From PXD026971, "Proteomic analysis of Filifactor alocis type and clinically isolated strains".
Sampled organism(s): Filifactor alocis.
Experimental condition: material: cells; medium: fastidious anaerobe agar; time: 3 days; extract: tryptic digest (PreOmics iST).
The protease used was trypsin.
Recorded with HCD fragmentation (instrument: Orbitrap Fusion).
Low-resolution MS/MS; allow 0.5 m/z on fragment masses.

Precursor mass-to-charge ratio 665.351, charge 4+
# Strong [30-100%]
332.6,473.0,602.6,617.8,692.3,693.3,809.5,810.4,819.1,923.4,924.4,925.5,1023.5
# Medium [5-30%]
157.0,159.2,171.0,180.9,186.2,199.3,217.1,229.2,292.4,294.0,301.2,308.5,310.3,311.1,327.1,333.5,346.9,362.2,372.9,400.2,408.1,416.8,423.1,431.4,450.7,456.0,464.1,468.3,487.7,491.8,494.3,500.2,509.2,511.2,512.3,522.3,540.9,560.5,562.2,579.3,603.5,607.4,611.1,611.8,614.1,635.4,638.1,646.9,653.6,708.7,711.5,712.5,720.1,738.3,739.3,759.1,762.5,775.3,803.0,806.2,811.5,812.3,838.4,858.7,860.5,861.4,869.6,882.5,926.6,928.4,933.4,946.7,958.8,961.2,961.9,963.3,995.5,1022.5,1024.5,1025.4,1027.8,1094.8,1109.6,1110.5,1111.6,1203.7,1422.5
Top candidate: LRDHGIPAYPTAEQSVNAMIALYK
Certainty: almost certain
Intensity explained: 42%
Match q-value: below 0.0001
Source protein: CoA binding domain protein (HMPREF0389_00226, D6GRM0)
Peak annotations:
310.3	y2
423.1	y3
494.3	y4
607.4	y5
738.3	y6
809.5	y7
923.4	y8
1022.5	y9
1109.6	y10
522.3	b4
579.3	b5
692.3	b6
346.9	b6²⁺
860.5	b8
1023.5	b9
646.9	b12²⁺
711.5	b13²⁺
775.3	b14²⁺
819.1	b15²⁺
617.8	b17³⁺
961.2	b18²⁺
512.3	b9²⁺ or y9²⁺
693.3	b6+i
739.3	y6+i
861.4	b8+i
924.4	y8+i
1024.5	b9+i